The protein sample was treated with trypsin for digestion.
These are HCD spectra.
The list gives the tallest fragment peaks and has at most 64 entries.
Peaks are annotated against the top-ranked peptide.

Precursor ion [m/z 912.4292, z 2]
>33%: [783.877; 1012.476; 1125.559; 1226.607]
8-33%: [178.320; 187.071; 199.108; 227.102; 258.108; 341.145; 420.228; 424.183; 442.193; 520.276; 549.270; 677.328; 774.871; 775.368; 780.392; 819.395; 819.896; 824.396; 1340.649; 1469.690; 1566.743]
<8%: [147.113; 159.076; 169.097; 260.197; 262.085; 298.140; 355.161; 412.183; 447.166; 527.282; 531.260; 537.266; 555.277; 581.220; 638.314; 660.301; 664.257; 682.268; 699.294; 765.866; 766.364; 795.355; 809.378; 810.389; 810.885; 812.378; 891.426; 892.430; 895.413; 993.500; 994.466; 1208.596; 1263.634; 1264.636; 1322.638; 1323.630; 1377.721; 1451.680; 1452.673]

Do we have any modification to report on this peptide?
Yes - carbamidomethylation on C14.

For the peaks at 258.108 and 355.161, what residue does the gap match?
They sit 97.053 apart, and that matches proline (P) (residue mass 97.053).

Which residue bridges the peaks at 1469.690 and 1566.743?
The gap amounts to 97.053; the matching residue is proline (P) at residue mass 97.053.

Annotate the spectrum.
{"y1 +K": 147.113, "y2 +L": 260.197, "y3 +C(+57.02)": 420.228, "y4 +E": 549.270, "y5 +Q": 677.328, "y6 +F": 824.396, "y8 +TS": 1012.476, "y9 +L": 1125.559, "y10 +T": 1226.607, "y11 +N": 1340.649, "y12 +E": 1469.690, "y13 +P": 1566.743, "y13^2": 783.877, "y14^2 +A": 819.395, "b2 +GE": 187.071, "b3 +A": 258.108, "b4 +P": 355.161, "b7 +ENT": 699.294, "b8 +L": 812.378, "y4-18": 531.260, "y5-17": 660.301, "y8-18": 994.466, "y10-18": 1208.596, "y11-18": 1322.638, "y11-17": 1323.630, "y12-18": 1451.680, "y12-17": 1452.673, "y13-18^2": 774.871, "y13-17^2": 775.368, "y14-18^2": 810.389, "y14-17^2": 810.885, "b6-17": 581.220, "b7-17": 682.268, "b8-17": 795.355, "b9-18": 895.413, "a2": 159.076, "AP internal": 169.097, "PE-28 internal": 199.108, "PE internal": 227.102, "EAP internal": 298.140, "PEN internal": 341.145, "APEN internal": 412.183, "PENT internal": 442.193, "PENTL internal": 555.277, "y14^2 iso1": 819.896}

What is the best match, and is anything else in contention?
GEAPENTLTSFQEC(+57.02)LK
Estimated confidence: 99%
Alternative assignments: nothing close

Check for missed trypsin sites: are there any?
Missed sites: 0.

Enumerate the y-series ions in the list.
y1, y2, y3, y4, y5, y6, y8, y9, y10, y11, y12, y13 and y14.